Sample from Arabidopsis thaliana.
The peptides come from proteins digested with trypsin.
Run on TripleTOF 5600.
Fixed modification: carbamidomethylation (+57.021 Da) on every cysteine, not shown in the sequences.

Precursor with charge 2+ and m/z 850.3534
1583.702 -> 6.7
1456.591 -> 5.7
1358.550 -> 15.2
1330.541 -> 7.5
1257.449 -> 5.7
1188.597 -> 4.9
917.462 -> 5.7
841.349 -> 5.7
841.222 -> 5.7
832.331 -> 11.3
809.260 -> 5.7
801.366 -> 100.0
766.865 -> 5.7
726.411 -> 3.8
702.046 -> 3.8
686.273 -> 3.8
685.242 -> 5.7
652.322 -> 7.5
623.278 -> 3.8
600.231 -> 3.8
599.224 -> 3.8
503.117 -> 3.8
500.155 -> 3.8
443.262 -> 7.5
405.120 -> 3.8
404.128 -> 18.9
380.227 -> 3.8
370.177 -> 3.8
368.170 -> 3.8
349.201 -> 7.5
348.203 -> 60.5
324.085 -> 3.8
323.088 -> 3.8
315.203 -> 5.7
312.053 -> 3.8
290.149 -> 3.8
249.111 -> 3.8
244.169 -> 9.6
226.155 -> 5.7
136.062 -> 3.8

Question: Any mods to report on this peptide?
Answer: Yes, specifically phosphorylation on S1.

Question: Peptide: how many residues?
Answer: 14 residues in total.

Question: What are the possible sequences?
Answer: S[+79.9663]NDDRDFPTEQAPK, very high, 99%

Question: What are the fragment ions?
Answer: 801.366 prec-H3PO4(2+), 1358.550 b12-H3PO4, 832.331 b7-H3PO4, 244.169 y2, 443.262 y4, 652.322 y11(2+), 226.155 y2-H2O, 315.203 y3, 685.242 b6-H3PO4, 766.865 y13(2+), 841.349 prec-H2O(2+), 917.462 y8, 1257.449 b10, 1188.597 y10

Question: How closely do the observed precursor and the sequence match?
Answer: The theoretical value, m/z 850.3516, yields a relative error of +2.1 ppm.

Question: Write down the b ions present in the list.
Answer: b10.